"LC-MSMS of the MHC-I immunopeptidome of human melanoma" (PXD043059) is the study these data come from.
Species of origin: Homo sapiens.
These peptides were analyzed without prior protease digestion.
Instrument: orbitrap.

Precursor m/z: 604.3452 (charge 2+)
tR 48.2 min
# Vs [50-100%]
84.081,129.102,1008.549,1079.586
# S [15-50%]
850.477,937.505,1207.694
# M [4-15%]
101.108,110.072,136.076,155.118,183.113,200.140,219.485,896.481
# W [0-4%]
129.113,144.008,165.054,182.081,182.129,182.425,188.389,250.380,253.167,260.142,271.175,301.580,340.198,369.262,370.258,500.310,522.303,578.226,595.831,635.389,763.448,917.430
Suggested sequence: KAASSQLRALY
ID confidence: confident
Runners-up: none
Chemical formula: C53H90N16O16
Theoretical neutral mass: 1206.6721 Da
Share of listed intensity explained: 66%
Bond coverage: 8 of 10
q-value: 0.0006
From protein: E3 ubiquitin-protein ligase listerin (LTN1, O94822)
Protein positions: 1489-1499
Measured neutral mass: 1206.676 Da
Residues the ladder does not order: R8-L10
Identified fragments: {"84.081": "immonium K-NH3", "1008.549": "y9", "1079.586": "y10", "937.505": "y8", "850.477": "y7", "101.108": "a1", "200.140": "b2", "136.076": "immonium Y", "183.113": "b2-NH3", "635.389": "y5", "763.448": "y6", "182.081": "y1", "522.303": "y4", "595.831": "precursor-NH3^2", "271.175": "b3", "182.129": "b2-H2O", "253.167": "b3-H2O", "129.113": "immonium R", "340.198": "b4-H2O"}